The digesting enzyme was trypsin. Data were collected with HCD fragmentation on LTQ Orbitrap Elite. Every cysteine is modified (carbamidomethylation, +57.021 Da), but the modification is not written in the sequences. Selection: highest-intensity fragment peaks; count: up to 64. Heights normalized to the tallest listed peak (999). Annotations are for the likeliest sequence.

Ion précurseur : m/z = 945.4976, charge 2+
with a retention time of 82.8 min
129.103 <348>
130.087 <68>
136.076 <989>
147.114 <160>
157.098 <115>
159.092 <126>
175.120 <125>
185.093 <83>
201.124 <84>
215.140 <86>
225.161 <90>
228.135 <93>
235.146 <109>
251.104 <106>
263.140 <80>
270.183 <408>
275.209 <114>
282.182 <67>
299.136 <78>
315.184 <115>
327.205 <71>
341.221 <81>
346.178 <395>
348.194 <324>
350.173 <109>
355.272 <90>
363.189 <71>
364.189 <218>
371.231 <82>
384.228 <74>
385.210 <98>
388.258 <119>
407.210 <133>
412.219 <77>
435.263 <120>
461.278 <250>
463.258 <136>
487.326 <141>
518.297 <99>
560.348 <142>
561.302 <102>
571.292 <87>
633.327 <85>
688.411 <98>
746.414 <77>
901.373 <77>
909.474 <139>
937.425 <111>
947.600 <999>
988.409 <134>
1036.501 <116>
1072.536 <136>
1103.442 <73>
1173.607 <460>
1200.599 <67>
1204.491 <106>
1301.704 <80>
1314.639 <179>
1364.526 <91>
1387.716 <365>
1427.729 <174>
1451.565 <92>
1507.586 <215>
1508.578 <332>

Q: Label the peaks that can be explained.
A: 136.076 -> imm Y | 346.178 -> b3-H2O | 129.103 -> y1-H2O | 364.189 -> b3 | 1314.639 -> y10 | 1427.729 -> y11 | 147.114 -> y1 | 909.474 -> y7 | 463.258 -> b4 | 1072.536 -> y8 | 435.263 -> a4 | 275.209 -> y2 | 350.173 -> internal-SYV | 518.297 -> y4 | 633.327 -> y5 | 201.124 -> b2 | 746.414 -> y6 | 327.205 -> internal-VLN | 130.087 -> y1-NH3 | 1200.599 -> y9

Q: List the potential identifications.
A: LSYVLNQYYLDQDKK (prob. 90%)
Likely also present: VGLIGSCTNSSYEDMTR (2+), giving 157.098 -> b2 | 175.120 -> y1 | 270.183 -> b3 | 407.210 -> y3 | 901.373 -> y7 | 988.409 -> y8 | 1507.586 -> y13